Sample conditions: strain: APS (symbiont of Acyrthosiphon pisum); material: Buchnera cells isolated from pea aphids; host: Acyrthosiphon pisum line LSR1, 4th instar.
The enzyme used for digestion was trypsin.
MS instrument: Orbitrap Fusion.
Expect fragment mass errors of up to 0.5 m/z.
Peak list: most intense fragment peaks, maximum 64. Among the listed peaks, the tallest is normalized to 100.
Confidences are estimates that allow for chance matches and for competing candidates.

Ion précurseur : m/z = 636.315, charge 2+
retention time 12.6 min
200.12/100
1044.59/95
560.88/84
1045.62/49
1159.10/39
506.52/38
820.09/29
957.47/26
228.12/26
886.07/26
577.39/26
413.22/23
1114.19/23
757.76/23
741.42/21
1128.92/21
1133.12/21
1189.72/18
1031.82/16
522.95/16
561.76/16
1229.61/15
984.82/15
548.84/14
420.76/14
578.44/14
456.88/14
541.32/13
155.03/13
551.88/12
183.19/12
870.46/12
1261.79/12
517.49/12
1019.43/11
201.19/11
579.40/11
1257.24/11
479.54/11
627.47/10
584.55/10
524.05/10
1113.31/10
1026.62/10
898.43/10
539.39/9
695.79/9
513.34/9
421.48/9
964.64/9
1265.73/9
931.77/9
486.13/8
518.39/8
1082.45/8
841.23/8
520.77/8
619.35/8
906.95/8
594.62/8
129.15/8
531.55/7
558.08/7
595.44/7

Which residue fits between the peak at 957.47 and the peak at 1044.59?
Delta = 87.12; match: serine (S) (residue mass 87.03).

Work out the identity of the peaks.
129.15 is y1-H2O, 200.12 is a2, 228.12 is b2, 413.22 is y3, 479.54 is y8++, 522.95 is y9++, 541.32 is y4, 627.47 is parent-H2O++, 741.42 is y6, 870.46 is y7, 957.47 is y8, 1044.59 is y9, 1045.62 is y9 13C

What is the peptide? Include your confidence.
NISSESIQHEK [99%]

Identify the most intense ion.
It is a2 at m/z 200.12: the first 2 residues (NI), charge 1+, minus CO.

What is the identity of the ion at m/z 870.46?
The ion at m/z 870.46 is y7, corresponding to the last 7 residues (ESIQHEK), charge 1+.

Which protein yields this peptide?
Glucose-6-phosphate 1-dehydrogenase (zwf, P57405), residues 253 to 263.

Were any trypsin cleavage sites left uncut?
No missed sites.